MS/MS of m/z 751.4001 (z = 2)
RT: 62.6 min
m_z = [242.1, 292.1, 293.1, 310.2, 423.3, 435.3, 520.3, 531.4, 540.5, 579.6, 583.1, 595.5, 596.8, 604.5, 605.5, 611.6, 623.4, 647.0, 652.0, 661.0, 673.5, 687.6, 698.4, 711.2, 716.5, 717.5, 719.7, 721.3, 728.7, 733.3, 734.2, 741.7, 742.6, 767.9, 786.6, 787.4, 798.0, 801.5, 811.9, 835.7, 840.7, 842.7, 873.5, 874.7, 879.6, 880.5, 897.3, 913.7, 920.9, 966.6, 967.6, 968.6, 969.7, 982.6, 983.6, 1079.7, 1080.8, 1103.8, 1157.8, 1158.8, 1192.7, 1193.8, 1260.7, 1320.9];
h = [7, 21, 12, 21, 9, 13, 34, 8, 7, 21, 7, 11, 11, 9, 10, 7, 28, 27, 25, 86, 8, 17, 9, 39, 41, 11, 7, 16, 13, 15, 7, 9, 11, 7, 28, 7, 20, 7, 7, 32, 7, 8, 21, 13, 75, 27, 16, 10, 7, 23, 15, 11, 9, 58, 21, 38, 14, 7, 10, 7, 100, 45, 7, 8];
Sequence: LKDYPVYSLIQY (firm)
Elemental formula: C73H108N14O20; Theoretical neutral mass: 1500.7864 Da; Bond coverage: 8 of 11; Neutral mass: 1500.786 Da; Residues the ladder does not order: L1-K2, D3-Y4, P5-V6
Identified fragments: y2 (310.2); y3 (423.3); y5 (623.4); y6 (786.6); y8 (982.6); y10 (1260.7); b4 (520.3); b6 (716.5); b7 (879.6); b8 (966.6); b9 (1079.7); b9++ (540.5); b10 (1192.7); b11 (1320.9); b11++ (661.0); y5-H2O (605.5); b6-H2O (698.4); p-H2O++ (742.6); b6 13C (717.5); y6 13C (787.4); b7 13C (880.5); b8 13C (967.6); y8 13C (983.6); b9 13C (1080.8); b10 13C (1193.8)

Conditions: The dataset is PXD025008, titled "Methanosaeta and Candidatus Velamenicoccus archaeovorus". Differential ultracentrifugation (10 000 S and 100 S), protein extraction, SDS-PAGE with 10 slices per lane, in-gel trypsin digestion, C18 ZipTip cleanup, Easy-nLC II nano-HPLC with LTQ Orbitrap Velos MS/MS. Sample details: run type: fraction series; organism: Methanosaeta and Candidatus Velamenicoccus archaeovorus (enrichment culture); material: cells; medium: methanogenic medium with limonene as carbon source; fraction: gel slice 10. The protease here was trypsin. The instrument was LTQ Orbitrap Velos, and the fragmentation method was CID. MS2 resolution: low (0.5 m/z tolerance).